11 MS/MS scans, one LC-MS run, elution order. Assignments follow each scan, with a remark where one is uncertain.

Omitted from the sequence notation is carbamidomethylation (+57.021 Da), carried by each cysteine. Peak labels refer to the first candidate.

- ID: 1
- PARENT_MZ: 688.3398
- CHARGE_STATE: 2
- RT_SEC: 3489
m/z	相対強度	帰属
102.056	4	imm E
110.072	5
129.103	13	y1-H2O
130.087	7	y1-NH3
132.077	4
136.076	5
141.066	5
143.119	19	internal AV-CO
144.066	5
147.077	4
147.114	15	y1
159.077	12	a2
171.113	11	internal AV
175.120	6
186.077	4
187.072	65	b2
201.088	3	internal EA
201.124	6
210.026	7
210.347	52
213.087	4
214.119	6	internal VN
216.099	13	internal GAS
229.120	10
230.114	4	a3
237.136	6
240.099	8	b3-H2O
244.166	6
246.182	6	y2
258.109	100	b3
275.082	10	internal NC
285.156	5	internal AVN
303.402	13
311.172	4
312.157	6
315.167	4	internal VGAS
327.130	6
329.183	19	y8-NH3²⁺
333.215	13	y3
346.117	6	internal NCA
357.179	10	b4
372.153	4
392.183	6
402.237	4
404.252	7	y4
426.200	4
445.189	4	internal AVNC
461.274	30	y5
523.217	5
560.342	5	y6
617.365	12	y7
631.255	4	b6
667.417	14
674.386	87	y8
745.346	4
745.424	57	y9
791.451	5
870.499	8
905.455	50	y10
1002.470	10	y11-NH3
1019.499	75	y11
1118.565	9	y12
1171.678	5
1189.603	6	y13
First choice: GEAVNCAGGVGASVK
Estimated confidence: very strong
Next best: nothing close

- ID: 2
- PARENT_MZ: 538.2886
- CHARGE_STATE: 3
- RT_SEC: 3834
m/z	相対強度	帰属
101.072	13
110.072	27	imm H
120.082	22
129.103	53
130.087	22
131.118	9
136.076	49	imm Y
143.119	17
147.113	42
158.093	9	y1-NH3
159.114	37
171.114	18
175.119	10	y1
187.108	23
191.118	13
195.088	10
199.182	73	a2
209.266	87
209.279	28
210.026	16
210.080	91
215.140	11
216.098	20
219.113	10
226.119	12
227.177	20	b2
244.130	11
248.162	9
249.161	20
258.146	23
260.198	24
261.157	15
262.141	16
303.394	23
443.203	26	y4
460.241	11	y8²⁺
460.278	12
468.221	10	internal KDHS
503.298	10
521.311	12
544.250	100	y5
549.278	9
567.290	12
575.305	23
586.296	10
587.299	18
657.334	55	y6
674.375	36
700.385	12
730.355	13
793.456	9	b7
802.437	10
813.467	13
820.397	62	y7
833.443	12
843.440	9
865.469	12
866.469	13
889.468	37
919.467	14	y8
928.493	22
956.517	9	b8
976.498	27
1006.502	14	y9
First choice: LIKDHSVYLTND(-18.01)GR
Estimated confidence: strong
Next best: nothing close

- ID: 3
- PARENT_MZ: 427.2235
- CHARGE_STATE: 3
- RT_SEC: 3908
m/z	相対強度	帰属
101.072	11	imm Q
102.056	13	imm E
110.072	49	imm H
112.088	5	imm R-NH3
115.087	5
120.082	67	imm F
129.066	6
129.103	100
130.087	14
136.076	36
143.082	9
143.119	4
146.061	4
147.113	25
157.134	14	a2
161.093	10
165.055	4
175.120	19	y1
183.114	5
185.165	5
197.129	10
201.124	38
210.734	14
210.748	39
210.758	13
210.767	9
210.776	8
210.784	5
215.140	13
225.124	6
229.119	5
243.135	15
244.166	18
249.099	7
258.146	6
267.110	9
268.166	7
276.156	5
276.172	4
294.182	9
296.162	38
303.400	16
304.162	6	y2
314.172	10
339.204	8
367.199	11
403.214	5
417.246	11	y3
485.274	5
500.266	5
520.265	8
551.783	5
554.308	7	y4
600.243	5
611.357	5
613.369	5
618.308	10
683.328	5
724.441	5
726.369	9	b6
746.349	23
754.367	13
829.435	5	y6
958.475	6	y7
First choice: ALHEQFHIER
Estimated confidence: moderate
Next best: nothing close

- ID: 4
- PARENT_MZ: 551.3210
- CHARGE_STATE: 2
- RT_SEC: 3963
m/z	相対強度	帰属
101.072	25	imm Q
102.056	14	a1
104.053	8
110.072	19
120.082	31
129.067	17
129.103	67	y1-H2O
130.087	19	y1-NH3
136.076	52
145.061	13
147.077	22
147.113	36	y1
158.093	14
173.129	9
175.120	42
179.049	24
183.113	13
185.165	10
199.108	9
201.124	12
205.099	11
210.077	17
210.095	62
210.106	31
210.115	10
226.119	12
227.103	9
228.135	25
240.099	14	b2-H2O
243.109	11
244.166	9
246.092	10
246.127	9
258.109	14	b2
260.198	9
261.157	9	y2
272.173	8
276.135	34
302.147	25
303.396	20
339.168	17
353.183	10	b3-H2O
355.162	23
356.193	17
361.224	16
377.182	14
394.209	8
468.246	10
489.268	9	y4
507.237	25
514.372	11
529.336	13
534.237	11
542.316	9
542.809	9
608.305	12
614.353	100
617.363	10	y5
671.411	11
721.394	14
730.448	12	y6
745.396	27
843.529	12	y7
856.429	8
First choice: EQLIKDLNK with an M+1 precursor
Estimated confidence: strong
Next best: nothing close

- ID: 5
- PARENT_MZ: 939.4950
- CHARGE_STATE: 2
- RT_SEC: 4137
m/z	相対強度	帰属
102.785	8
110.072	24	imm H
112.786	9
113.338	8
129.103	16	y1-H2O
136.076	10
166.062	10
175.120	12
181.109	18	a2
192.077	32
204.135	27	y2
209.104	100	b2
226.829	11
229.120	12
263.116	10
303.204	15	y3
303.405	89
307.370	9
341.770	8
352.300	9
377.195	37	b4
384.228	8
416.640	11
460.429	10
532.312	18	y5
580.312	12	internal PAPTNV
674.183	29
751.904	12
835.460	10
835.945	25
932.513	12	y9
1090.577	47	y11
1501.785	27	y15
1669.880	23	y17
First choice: AHPAPTNVGTTEGITQVGK
Estimated confidence: strong
Next best: nothing close

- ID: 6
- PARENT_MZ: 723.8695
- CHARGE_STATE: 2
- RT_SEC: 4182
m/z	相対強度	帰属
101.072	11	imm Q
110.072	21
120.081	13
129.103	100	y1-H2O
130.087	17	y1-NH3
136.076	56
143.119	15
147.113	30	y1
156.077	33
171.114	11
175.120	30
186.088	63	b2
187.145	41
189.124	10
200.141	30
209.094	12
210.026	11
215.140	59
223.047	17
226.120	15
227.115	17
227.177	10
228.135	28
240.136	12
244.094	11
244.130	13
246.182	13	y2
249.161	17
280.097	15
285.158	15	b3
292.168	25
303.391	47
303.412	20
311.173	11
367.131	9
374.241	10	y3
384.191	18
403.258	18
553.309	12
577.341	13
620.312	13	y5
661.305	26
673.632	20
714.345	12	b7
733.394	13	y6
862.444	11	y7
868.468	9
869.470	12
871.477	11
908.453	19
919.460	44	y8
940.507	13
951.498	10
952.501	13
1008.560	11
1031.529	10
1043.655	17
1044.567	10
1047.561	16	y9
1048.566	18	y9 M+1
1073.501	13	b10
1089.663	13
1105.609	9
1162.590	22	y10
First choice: ANVDKGELMDQVK
Estimated confidence: very strong
Next best: nothing close

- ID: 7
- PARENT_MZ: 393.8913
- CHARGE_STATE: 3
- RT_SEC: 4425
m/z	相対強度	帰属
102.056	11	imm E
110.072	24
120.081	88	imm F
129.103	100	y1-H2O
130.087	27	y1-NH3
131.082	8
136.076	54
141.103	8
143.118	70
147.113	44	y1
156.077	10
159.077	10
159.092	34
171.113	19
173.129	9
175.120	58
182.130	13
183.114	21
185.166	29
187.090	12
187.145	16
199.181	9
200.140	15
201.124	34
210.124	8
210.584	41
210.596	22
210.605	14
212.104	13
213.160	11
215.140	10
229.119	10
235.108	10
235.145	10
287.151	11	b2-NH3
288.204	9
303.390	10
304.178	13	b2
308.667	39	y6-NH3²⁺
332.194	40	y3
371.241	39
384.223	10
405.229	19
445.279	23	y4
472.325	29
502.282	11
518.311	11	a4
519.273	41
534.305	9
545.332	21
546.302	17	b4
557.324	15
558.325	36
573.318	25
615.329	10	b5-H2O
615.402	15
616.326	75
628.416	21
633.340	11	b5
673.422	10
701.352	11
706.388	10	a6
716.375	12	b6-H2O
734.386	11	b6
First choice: FRLESTIGQK with an M+1 precursor
Estimated confidence: very strong
Next best: nothing close

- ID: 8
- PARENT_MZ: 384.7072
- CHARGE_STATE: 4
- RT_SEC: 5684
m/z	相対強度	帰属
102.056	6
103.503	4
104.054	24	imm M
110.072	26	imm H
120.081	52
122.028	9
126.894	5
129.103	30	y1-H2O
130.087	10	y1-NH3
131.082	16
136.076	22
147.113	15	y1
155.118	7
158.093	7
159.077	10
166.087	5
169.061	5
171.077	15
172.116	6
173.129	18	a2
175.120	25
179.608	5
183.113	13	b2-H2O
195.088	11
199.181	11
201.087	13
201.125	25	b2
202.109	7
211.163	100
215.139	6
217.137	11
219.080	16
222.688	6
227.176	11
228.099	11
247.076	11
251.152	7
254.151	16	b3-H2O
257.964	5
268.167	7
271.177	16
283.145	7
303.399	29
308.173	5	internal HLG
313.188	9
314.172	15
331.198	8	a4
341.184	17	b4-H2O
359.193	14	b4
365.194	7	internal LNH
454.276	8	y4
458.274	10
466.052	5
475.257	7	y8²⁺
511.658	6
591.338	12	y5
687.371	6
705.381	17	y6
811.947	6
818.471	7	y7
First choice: ISASIDMLNHLGHK
Estimated confidence: very strong
Next best: nothing close

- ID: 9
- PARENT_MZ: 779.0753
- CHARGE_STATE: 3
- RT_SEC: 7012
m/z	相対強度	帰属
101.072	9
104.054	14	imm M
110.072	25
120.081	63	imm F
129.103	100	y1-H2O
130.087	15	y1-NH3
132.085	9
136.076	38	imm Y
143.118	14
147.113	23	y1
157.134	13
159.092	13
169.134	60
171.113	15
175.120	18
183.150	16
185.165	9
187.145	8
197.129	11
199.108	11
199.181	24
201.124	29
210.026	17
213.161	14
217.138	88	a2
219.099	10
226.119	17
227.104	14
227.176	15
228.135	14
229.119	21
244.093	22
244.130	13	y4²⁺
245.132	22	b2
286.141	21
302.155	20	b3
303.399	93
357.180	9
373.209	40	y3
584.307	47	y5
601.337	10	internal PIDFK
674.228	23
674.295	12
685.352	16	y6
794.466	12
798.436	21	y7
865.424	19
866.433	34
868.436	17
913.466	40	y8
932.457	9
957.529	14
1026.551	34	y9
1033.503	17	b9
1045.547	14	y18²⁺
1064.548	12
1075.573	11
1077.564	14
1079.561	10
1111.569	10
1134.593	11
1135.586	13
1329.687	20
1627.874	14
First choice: IMGYDKPIDFKLDLTPNPEK with an M+1 precursor
Estimated confidence: very strong
Next best: nothing close

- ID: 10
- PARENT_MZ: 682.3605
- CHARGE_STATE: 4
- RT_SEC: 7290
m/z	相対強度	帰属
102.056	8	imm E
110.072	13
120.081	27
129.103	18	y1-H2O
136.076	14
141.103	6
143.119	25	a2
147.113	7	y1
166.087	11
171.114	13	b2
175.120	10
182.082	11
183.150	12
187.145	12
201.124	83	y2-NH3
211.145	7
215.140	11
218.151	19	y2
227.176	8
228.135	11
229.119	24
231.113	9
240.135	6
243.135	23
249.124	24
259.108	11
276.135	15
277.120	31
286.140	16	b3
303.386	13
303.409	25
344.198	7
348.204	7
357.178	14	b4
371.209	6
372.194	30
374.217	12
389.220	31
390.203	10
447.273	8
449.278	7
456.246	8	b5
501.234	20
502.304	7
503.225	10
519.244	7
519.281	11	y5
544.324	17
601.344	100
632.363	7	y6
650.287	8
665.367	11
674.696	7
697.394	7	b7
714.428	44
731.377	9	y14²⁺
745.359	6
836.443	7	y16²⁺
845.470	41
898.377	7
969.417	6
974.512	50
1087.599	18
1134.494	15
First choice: AVDAVQIEIN(+0.98)PLAETDKGEVISVDAK with an M+1 precursor
Estimated confidence: moderate
Next best: AVDAVQIEINPLAETDKGEVISVDAK with an M+2 precursor, very weak
The extra dalton could be deamidation or an isotope peak.

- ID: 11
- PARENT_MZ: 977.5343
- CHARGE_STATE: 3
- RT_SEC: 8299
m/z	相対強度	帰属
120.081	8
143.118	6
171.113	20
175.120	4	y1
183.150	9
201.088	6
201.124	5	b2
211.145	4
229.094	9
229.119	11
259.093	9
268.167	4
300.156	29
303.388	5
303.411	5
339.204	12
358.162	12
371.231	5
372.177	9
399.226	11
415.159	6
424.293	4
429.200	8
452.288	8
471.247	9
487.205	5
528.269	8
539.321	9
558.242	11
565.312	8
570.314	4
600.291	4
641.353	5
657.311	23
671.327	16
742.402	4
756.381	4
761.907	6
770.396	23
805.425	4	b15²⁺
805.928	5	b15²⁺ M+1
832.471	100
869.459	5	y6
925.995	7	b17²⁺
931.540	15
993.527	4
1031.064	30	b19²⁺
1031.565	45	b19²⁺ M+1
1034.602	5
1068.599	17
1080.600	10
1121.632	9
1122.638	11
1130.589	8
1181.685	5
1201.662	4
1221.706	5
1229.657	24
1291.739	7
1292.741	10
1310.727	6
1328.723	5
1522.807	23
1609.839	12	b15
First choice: SLSLHDTEIKLVTDGQLPLRQCLHR with an M+1 precursor
Estimated confidence: very weak
Next best: nothing close

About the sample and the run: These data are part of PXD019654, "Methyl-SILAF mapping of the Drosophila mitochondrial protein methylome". The sample was sourced from Drosophila melanogaster. Digestion was done with trypsin. Method used for fragmentation: HCD.